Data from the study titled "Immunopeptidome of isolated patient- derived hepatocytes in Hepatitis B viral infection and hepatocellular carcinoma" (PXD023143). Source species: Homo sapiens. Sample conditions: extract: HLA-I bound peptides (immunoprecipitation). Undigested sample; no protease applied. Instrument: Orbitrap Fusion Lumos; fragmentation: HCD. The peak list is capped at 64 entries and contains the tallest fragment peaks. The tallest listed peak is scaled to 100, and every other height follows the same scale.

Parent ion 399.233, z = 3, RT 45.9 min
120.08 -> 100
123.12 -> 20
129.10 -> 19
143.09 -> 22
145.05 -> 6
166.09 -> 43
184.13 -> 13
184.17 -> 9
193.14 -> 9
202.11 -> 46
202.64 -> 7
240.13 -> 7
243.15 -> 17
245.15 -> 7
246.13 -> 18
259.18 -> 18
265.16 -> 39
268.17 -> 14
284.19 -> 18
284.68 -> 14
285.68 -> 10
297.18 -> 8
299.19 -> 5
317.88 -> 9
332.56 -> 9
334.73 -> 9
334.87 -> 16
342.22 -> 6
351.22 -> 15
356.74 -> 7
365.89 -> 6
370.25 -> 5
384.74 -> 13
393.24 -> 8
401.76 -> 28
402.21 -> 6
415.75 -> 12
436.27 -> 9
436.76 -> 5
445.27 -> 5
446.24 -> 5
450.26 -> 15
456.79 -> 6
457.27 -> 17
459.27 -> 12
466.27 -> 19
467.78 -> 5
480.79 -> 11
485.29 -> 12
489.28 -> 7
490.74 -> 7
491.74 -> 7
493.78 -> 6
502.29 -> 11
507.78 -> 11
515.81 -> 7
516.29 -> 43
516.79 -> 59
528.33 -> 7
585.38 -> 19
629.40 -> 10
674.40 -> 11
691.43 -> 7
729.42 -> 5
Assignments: 166.09 is y1; 674.40 is b5; 401.76 is b6++; 466.27 is b7++; 515.81 is b8++; 268.17 is b2-NH3; 528.33 is b4-NH3; 457.27 is b7-H2O++; 120.08 is imm(F)
Proposed sequence: RKFLEKEVF (prob. 98%)
Modifications: none; Formula: C57H90N14O14; Explained intensity: 26%; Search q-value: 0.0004; Protein: Protein polybromo-1 (PBRM1, Q86U86); Position in protein: 1010-1018; Organism: Homo sapiens; Observed mass: 1194.677 Da